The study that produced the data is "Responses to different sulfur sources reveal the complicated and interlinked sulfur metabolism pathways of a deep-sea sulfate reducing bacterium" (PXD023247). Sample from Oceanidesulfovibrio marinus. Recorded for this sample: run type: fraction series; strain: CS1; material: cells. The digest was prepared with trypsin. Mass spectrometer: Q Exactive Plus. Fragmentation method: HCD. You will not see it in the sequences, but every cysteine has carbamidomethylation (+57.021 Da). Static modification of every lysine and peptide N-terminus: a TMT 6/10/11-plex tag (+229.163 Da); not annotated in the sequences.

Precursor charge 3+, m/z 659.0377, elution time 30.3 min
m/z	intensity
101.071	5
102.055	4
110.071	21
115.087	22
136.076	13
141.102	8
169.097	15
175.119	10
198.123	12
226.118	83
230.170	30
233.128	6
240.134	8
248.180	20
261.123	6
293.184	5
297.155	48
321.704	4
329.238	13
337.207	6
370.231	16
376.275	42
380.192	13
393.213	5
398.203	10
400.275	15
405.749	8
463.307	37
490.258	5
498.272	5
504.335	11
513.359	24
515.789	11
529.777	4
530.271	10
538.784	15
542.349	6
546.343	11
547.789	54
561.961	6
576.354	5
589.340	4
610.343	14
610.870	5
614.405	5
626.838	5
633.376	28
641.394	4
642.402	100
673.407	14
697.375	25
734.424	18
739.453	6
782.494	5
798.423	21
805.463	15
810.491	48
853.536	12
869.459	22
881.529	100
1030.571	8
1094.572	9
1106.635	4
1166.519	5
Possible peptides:
1) VALEPAAPQATSM(+15.99)SK [99%]
Calculated mass: 1974.0862 Da; Explained intensity: 79%; Precursor neutral mass: 1974.091 Da; Order not fixed by the main ion series: P8-Q9
What each peak is:
mz,ion
101.071,imm(Q)
102.055,imm(E)
141.102,int(PA-CO)
169.097,int(PA)
198.123,int(PQ-CO)
226.118,int(PQ)
230.170,intact tag
240.134,int(PAA)
297.155,int(APQ)
329.238,b1
376.275,y1
398.203,int(PQAT)
400.275,b2
463.307,y2
490.258,y7-H2O 2+
513.359,b3
515.789,y8-CH4SO 2+
538.784,y8-H2O 2+
546.343,y3-CH4SO
547.789,y8 2+
610.343,y3
614.405,a4
633.376,y4-CH4SO
642.402,b4
697.375,y4
734.424,y5-CH4SO
739.453,b5
782.494,a6
798.423,y5
805.463,y6-CH4SO
810.491,b6
853.536,a7
869.459,y6
881.529,b7
1030.571,y8-CH4SO
1094.572,y8
1106.635,b9